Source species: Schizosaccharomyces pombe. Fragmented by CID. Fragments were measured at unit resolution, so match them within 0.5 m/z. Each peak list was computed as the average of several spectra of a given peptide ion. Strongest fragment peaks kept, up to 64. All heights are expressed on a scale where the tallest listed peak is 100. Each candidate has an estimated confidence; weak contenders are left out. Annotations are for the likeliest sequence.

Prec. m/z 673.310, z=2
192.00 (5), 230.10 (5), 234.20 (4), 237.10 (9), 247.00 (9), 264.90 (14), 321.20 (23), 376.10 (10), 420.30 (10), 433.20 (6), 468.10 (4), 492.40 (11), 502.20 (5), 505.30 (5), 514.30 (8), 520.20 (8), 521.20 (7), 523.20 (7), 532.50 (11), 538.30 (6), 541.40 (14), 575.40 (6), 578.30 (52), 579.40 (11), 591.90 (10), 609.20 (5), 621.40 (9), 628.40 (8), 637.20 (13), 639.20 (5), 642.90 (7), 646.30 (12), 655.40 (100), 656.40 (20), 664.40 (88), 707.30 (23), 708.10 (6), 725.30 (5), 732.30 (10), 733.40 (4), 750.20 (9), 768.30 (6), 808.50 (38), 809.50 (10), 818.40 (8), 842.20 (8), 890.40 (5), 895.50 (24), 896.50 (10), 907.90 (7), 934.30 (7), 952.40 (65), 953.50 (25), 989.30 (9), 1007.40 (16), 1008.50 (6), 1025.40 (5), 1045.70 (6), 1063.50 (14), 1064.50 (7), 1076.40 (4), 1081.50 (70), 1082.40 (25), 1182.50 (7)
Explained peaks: y2+ +SK 234.20, y3+ +S 321.20, y4+ +V 420.30, y6+ +GT 578.30, y7+ +E 707.30, y8+ +T 808.50, y9+ +S 895.50, y10+ +G 952.40, y11+ +E 1081.50, y11++ 541.40, y12+ +T 1182.50, y12++ 591.90, b2+ +YT 264.90, b5+ +EGS 538.30, b6+ +T 639.20, b7+ +E 768.30, b10+ +GTV 1025.40, y10-H2O+ 934.30, y11-H2O+ 1063.50, b2-H2O+ 247.00, b3-H2O+ 376.10, b4-H2O+ 433.20, b5-H2O+ 520.20, b6-H2O+ 621.40, b7-H2O+ 750.20, b10-H2O+ 1007.40, a2+ 237.10, precursor-H2O++ 664.40, y6+ 13C 579.40, y8+ 13C 809.50, y9+ 13C 896.50, y10+ 13C 953.50, b10-H2O+ 13C 1008.50, y11+ 13C 1082.40
Best match: YTEGSTEGTVSSK
ID confidence: high, 99%
Mods: none | Species: Schizosaccharomyces pombe | Residues the ladder does not order: G8-T9, S12-K13